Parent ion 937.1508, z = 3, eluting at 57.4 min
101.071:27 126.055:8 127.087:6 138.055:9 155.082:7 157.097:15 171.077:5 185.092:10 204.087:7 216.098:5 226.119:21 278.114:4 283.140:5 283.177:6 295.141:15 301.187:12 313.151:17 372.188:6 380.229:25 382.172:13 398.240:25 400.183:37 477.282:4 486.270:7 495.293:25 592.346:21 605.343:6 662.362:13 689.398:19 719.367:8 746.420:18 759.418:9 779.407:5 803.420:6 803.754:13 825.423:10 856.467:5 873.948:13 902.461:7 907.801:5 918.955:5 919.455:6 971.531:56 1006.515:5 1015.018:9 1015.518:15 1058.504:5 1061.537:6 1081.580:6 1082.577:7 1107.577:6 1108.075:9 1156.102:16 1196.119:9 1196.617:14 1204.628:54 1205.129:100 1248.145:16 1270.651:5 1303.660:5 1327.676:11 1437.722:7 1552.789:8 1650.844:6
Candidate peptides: {"SARSPPGKPQGPPPQGGNQPQGPPPPPGK": "probable"}
Mods: none; Theoretical neutral mass: 2808.4420 Da; Error: -4.1 ppm; Bonds covered: 19 of 28; Measured neutral mass: 2808.431 Da; Order not shown by the fragments: S1-R3, G7-K8, P9-Q10, P14-Q15, G17-Q19, P20-Q21, G28-K29
Ion assignments:
101.071 27 imm. Q
126.055 8 ?
127.087 6 internal PG-CO
138.055 9 ?
155.082 7 internal PG
157.097 15 internal SP-CO
171.077 5 ?
185.092 10 internal SP
204.087 7 ?
216.098 5 ?
226.119 21 internal PQ
278.114 4 ?
283.140 5 internal PQG
283.177 6 y3-H2O
295.141 15 ?
301.187 12 y3
313.151 17 ?
372.188 6 ?
380.229 25 y4-H2O
382.172 13 ?
398.240 25 y4
400.183 37 ?
477.282 4 internal PPGKP
486.270 7 y10++
495.293 25 y5
592.346 21 y6
605.343 6 internal PPGKPQ
662.362 13 ?
689.398 19 y7
719.367 8 ?
746.420 18 y8
759.418 9 ?
779.407 5 ?
803.420 6 ?
803.754 13 ?
825.423 10 y17++
856.467 5 ?
873.948 13 y18++
902.461 7 y19++
907.801 5 ?
918.955 5 ?
919.455 6 ?
971.531 56 y10
1006.515 5 ?
1015.018 9 y21++
1015.518 15 y21++ 13C
1058.504 5 ?
1061.537 6 ?
1081.580 6 ?
1082.577 7 ?
1107.577 6 y23++
1108.075 9 y23++ 13C
1156.102 16 y24++
1196.119 9 y25-NH3++
1196.617 14 y12-NH3
1204.628 54 y25++
1205.129 100 y25++ 13C
1248.145 16 y26++
1270.651 5 y13
1303.660 5 b27++
1327.676 11 y14
1437.722 7 ?
1552.789 8 y16
1650.844 6 ?

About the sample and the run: The sample was taken from Homo sapiens. Recorded for this sample: material: stimulated saliva; extract: LysC and trypsin digest; method: nano-LC C18 reversed phase, Q Exactive HF, top12 DDA HCD. Ions fragmented via HCD.